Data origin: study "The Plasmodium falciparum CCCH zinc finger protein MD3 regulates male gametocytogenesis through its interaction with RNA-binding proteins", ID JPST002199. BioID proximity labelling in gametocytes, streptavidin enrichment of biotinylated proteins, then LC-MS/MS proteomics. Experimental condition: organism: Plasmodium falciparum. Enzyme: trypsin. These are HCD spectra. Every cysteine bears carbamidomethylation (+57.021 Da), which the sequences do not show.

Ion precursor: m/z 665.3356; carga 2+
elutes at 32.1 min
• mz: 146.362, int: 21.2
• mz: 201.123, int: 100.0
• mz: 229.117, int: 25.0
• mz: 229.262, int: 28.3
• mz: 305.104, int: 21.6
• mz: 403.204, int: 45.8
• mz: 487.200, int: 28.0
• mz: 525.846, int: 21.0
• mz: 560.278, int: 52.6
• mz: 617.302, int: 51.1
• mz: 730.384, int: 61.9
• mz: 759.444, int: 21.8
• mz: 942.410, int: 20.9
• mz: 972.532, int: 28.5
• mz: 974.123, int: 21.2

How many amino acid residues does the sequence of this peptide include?
Length: 11 residues.

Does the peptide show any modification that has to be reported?
The answer is no.

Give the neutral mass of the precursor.
A neutral mass of 1328.657 Da follows from (m/z − 1.00728) × 2.

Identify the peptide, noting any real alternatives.
DIEEIIVDNNR
Probability correct: 99%
Other possibilities: none

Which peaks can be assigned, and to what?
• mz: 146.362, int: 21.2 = unassigned
• mz: 201.123, int: 100.0 = a2
• mz: 229.117, int: 25.0 = b2
• mz: 229.262, int: 28.3 = unassigned
• mz: 305.104, int: 21.6 = unassigned
• mz: 403.204, int: 45.8 = y3
• mz: 487.200, int: 28.0 = b4
• mz: 525.846, int: 21.0 = unassigned
• mz: 560.278, int: 52.6 = unassigned
• mz: 617.302, int: 51.1 = y5
• mz: 730.384, int: 61.9 = y6
• mz: 759.444, int: 21.8 = unassigned
• mz: 942.410, int: 20.9 = unassigned
• mz: 972.532, int: 28.5 = unassigned
• mz: 974.123, int: 21.2 = unassigned

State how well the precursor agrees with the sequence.
Taking 665.3359 as the calculated m/z, the error equals -0.4 ppm.